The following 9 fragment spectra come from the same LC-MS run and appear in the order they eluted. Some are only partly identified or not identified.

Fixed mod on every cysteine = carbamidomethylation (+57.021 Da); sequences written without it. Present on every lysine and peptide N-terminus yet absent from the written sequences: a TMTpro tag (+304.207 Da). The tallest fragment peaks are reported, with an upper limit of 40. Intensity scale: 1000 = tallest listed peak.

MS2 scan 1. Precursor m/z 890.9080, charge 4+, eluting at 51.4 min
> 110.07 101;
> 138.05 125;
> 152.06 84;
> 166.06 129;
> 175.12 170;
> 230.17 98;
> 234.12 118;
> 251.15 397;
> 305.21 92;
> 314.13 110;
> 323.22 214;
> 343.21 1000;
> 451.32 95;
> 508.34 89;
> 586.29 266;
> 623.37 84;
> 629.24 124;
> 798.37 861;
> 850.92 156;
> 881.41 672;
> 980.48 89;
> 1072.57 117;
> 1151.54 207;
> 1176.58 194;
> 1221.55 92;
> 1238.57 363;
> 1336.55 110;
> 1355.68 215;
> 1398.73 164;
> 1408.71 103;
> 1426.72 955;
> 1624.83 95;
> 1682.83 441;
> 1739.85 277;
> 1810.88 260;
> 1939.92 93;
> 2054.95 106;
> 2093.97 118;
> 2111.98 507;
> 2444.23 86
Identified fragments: 110.07 immonium H | 175.12 y1 | 305.21 cleaved tag | 314.13 internal-SPE | 343.21 y3 | 586.29 y5 | 629.24 internal-PTDAEN(+0.98) | 798.37 y7 | 881.41 y8-H3PO4 | 980.48 y9-H3PO4 | 1072.57 b8 | 1151.54 y11-H3PO4 | 1238.57 y12-H3PO4 | 1336.55 y12 | 1355.68 b11 | 1398.73 a12 | 1408.71 b12-H2O | 1426.72 b12 | 1624.83 b14 | 1739.85 b15 | 1810.88 b16 | 1939.92 b17 | 2054.95 b18 | 2093.97 b19-H2O | 2111.98 b19
Best candidate: IHSANSASPEGAPTDAEN(+0.98)GISGNVT(+79.97)PDQDPAR
Est. probability: 90%
Mods: deamidation on N18 and phosphorylation on T25 | Formula: C137[13C]7H228N41[15N]2O60P | Precursor error: +0.1 ppm | Bond coverage: 14 of 31 | Protein's organism: Mus musculus

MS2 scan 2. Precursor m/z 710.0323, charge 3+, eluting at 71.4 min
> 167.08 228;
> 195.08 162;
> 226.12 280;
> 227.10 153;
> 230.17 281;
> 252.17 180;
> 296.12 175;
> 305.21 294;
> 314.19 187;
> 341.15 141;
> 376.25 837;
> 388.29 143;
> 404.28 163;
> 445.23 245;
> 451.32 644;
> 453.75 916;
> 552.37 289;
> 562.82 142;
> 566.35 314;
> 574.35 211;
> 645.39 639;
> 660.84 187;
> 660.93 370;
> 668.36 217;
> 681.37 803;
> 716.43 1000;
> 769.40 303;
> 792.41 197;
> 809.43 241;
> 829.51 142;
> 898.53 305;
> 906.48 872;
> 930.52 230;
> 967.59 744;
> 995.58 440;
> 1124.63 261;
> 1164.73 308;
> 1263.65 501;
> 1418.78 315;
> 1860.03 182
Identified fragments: no ion series assigned
Best candidate: none found

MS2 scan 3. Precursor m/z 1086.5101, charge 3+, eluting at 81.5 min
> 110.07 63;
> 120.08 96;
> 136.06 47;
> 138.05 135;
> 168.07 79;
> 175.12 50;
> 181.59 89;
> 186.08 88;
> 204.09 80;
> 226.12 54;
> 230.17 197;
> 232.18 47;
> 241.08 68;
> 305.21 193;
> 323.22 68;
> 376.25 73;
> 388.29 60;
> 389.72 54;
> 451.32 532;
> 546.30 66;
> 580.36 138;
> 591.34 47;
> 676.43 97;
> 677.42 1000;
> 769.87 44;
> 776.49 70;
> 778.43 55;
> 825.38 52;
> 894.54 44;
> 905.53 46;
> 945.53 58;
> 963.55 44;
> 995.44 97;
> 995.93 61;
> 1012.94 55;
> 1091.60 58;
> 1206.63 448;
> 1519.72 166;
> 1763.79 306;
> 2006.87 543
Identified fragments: 120.08 immonium F | 305.21 cleaved tag | 389.72 b4^2 | 451.32 y1 | 546.30 b7^2 | 580.36 y2 | 677.42 y3 | 776.49 y4 | 778.43 b4 | 905.53 y5 | 945.53 b6-NH3 | 1091.60 b7 | 1206.63 b8 | 1519.72 b11-H3PO4 | 1763.79 b13-H3PO4 | 2006.87 b15-H3PO4
Best candidate: SRTEALEDS(+79.97)EDEDQDFVEVPEK as its M+2 isotope
Est. probability: 99%
Mods: phosphorylation on S9 | Formula: C122[13C]14H214N29[15N]4O56P | Bond coverage: 8 of 21 | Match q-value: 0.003 | Protein's organism: Mus musculus

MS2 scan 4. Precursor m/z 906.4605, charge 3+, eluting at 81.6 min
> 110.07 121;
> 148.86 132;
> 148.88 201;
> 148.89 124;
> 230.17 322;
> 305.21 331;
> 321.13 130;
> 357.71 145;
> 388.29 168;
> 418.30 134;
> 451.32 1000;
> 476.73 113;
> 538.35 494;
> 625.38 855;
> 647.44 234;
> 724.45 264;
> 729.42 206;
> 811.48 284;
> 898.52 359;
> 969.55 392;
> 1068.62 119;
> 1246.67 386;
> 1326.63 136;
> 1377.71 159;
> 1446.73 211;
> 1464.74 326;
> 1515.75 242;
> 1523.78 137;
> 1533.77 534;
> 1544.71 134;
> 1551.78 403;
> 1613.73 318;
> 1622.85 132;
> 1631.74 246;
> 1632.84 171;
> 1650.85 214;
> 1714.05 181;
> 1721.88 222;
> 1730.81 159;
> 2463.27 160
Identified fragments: 305.21 cleaved tag | 357.71 b4-H3PO4^2 | 451.32 y1 | 476.73 b6-H2O^2 | 538.35 y2 | 625.38 y3 | 724.45 y4 | 811.48 y5 | 898.52 y6 | 969.55 y7 | 1068.62 y8 | 1246.67 b10-H3PO4 | 1326.63 b10-H2O | 1377.71 b11-H3PO4 | 1464.74 b12-H3PO4 | 1544.71 b12-H2O | 1551.78 b13-H3PO4 | 1631.74 b13-H2O | 1650.85 b14-H3PO4 | 1721.88 b15-H3PO4 | 1730.81 b14-H2O
Best candidate: RS(+79.97)PSASSLSSMSSVASSVSSK
Est. probability: 55%
Close rivals: RSPS(+79.97)ASSLSSMSSVASSVSSK, probability 30%
Protein's organism: Mus musculus

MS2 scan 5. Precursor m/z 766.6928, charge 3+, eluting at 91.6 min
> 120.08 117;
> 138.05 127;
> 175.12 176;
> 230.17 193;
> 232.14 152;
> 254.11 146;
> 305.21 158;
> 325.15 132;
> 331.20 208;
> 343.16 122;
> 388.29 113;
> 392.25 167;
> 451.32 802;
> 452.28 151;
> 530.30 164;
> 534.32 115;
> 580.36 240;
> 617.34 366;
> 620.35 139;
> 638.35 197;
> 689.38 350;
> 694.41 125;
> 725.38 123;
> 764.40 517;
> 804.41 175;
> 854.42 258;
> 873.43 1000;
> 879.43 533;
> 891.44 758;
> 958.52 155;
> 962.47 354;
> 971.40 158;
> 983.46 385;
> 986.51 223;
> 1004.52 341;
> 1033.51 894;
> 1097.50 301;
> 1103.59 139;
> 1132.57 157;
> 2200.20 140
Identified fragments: 120.08 immonium F | 175.12 y1 | 232.14 y2 | 305.21 cleaved tag | 392.25 b1 | 530.30 y5 | 617.34 y6 | 689.38 b4-H2O | 764.40 y7 | 804.41 b5-H2O | 879.43 y8 | 891.44 b6-H3PO4 | 962.47 y9-CH4SO | 971.40 b6-H2O | 1004.52 b7-H3PO4 | 1033.51 y10-CH4SO | 1097.50 y10 | 1103.59 b8-H3PO4 | 1132.57 y11-CH4SO
Best candidate: SVSEN(+0.98)S(+79.97)LVAM(+15.99)DFSGQIGR
Est. probability: 90%
Mods: deamidation on N5, phosphorylation on S6 and oxidation on M10 | Formula: C87[13C]7H154N23[15N]2O37PS | Precursor error: -0.2 ppm | Bond coverage: 8 of 17 | Protein's organism: Mus musculus

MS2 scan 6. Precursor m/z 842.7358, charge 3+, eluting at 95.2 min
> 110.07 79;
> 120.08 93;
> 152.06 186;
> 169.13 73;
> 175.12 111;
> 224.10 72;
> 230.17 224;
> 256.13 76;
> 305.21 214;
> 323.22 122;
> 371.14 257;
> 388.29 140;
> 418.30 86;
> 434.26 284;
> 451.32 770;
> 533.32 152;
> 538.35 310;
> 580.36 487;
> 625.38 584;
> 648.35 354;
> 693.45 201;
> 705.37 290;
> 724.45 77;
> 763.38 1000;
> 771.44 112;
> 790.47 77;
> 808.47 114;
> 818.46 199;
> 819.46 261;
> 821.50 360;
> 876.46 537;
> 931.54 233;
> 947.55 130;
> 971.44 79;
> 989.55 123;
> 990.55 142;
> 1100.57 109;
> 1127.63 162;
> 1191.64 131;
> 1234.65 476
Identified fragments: 305.21 cleaved tag | 434.26 b1 | 451.32 y1 | 533.32 b2 | 580.36 y2 | 648.35 b3 | 693.45 y3 | 763.38 b4 | 790.47 y4-H2O | 808.47 y4 | 876.46 b5 | 989.55 b6 | 990.55 b6 13C
Best candidate: EVDDILGEGSDDS(+79.97)DIEK as its M+2 isotope
Est. probability: 60%
Close rivals: EVDDILGEGS(+79.97)DDSDIEK as its M+2 isotope, probability 40%
Protein's organism: Mus musculus

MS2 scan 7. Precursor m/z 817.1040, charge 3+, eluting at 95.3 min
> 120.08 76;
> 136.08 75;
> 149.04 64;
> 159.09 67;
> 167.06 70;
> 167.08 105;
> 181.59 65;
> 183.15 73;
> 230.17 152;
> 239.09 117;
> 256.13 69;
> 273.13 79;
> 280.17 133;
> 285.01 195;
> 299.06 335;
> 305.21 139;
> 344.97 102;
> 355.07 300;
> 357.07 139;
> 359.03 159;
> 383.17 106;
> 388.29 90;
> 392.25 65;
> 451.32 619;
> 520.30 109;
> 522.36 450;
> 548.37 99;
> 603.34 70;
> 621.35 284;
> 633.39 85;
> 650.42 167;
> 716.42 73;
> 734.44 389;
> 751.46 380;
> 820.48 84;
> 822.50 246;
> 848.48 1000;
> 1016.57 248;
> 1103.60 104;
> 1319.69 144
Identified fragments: 120.08 immonium F | 256.13 internal-PAS | 305.21 cleaved tag | 392.25 b1 | 451.32 y1 | 520.30 b2 | 522.36 y2 | 603.34 b3-H2O | 621.35 b3 | 633.39 y3-NH3 | 650.42 y3 | 716.42 b4-H2O | 734.44 b4 | 751.46 y4 | 820.48 a5 | 822.50 y5 | 848.48 b5 | 1016.57 b7 | 1103.60 b8 | 1319.69 b10-H3PO4
Best candidate: SQTLNPASFS(+79.97)PLATQAK
Est. probability: 98%
Mods: phosphorylation on S10 | Formula: C93[13C]14H176N23[15N]4O35P | Precursor error: -0.4 ppm | Bond coverage: 12 of 16 | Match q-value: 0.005 | Protein's organism: Mus musculus

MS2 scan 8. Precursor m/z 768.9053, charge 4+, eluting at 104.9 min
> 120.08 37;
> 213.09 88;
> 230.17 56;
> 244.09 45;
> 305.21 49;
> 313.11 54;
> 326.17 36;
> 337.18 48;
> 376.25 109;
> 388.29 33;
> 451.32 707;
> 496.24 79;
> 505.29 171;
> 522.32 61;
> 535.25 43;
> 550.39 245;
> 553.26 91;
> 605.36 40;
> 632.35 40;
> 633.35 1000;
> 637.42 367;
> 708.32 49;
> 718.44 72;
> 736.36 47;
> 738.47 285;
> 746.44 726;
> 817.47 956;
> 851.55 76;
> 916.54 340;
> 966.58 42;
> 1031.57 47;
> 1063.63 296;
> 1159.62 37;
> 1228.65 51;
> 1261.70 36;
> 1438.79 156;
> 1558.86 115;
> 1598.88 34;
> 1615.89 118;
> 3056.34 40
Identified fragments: 213.09 internal-PD | 244.09 internal-N(+0.98)GA | 305.21 cleaved tag | 326.17 internal-PDL | 376.25 b1 | 451.32 y1 | 505.29 b2 | 550.39 y2 | 605.36 a3 | 633.35 b3 | 637.42 y3 | 718.44 a4 | 738.47 y4 | 746.44 b4 | 817.47 b5 | 851.55 y5 | 916.54 b6 | 966.58 y6 | 1031.57 b7 | 1063.63 y7 | 1159.62 b9 | 1228.65 b10-H3PO4 | 1261.70 y9-H2O | 1558.86 y12-H2O | 1615.89 y13-H2O
Best candidate: AEQLAVN(+0.98)GAS(+79.97)LGPSISEPDLTSVK
Est. probability: 90%
Mods: deamidation on N7 and phosphorylation on S10 | Formula: C118[13C]14H221N28[15N]4O48P | Precursor error: -0.1 ppm | Bond coverage: 15 of 23 | Protein's organism: Mus musculus

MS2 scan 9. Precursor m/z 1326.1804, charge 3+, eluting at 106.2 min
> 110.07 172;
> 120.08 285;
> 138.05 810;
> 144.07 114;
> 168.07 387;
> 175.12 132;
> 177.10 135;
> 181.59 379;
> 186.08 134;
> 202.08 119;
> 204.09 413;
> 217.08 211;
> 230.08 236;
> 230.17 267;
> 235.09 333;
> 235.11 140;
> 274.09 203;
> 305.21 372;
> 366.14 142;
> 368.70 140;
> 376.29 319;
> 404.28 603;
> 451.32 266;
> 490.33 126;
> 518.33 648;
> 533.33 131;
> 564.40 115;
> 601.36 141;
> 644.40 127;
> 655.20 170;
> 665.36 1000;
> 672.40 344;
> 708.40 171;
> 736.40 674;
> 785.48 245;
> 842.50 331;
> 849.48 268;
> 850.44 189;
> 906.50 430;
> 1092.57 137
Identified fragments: 110.07 immonium H | 120.08 immonium F | 202.08 internal-NS | 217.08 y2-H2O | 230.08 internal-ND | 235.09 y2 | 305.21 cleaved tag | 376.29 a1 | 404.28 b1 | 490.33 a2 | 518.33 b2 | 601.36 b3-CH4SO | 665.36 b3 | 672.40 b4-CH4SO | 708.40 a4 | 736.40 b4 | 785.48 b5-CH4SO | 842.50 b6-CH4SO | 849.48 b5 | 906.50 b6
Best candidate: VNM(+15.99)ALGFS(+79.97)DFDLSEGDDDDHDGDDAENDVDNSE as its M+2 isotope
Est. probability: 45%
Close rivals: VNM(+15.99)ALGFSDFDLS(+79.97)EGDDDDHDGDDAENDVDNSE as its M+2 isotope, probability 10%

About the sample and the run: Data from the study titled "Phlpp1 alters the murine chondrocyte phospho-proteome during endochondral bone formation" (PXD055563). The sample was taken from Mus musculus. Sample details: material: chondrocytes; extract: phosphopeptide enriched (Fe-NTA); fraction: 05. The digestion used trypsin. What were the spectra measured on? Orbitrap Fusion Lumos.